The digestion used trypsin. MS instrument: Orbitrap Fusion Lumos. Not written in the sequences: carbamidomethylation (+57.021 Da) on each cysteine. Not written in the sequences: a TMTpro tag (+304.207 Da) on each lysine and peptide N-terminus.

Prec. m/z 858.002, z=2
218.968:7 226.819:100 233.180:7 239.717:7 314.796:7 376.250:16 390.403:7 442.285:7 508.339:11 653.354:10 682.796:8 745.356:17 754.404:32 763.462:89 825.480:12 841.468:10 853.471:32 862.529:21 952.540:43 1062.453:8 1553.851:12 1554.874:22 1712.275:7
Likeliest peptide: AYNTVVPASGK
Probability correct: 99%
Chemical formula: C65[13C]14H129N15[15N]4O22 | Calculated monoisotopic mass: 1713.9911 Da | Share of listed intensity explained: 54% | Backbone bonds with an ion: 6 of 10 | Observed mass: 1713.989 Da | Order not fixed by the main ion series: Y2-N3, P7-S9, G10-K11
Ion assignments: 763.462 [y5], 952.540 [b6], 853.471 [b5], 754.404 [b4], 862.529 [y6], 376.250 [b1], 825.480 [a5], 508.339 [y2], 653.354 [b3]